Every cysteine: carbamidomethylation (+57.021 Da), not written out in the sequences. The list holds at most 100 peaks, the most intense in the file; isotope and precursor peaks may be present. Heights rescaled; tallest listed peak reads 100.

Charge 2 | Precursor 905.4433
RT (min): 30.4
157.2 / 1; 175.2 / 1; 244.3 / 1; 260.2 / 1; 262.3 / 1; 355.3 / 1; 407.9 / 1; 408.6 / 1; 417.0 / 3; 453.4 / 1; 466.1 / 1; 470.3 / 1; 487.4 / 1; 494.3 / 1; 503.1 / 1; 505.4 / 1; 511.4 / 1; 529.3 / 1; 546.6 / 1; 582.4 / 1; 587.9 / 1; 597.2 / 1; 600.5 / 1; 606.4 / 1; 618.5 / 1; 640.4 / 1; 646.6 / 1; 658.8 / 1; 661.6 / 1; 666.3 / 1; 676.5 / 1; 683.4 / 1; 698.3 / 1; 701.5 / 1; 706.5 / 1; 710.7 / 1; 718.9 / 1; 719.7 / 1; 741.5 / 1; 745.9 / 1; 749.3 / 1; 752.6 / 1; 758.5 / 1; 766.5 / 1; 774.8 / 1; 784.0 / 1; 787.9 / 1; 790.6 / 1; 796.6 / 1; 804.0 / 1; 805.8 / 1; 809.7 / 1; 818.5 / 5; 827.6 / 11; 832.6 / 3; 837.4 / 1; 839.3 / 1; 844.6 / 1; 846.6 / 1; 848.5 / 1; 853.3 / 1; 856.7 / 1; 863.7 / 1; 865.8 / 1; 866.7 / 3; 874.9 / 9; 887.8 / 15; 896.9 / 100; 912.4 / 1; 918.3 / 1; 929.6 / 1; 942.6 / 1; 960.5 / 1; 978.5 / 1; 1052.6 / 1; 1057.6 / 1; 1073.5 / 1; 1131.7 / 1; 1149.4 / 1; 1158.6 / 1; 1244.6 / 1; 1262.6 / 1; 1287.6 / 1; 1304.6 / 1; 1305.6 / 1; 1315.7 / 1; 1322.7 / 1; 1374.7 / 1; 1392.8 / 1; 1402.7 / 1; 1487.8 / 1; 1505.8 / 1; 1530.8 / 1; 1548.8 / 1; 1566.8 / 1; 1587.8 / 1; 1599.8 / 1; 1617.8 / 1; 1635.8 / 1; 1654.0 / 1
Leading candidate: TASLSSATSGDGNRSRSR - 60%
Ions assigned:
  832.6 y7
  818.5 b17(2+)
  896.9 prec-18(2+)

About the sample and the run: The biological material was derived from Pogona vitticeps. The study profiles transcriptome and proteome changes across the hibernation season in a reptile, the central bearded dragon. Brain, heart and skeletal muscle were taken from three male animals per time point; proteomics compared late hibernation with 2 months post-arousal using label-free quantification. The proteins had been digested by trypsin. Source instrument: Orbitrap Fusion Lumos. Low-resolution MS/MS; allow 0.5 m/z on fragment masses.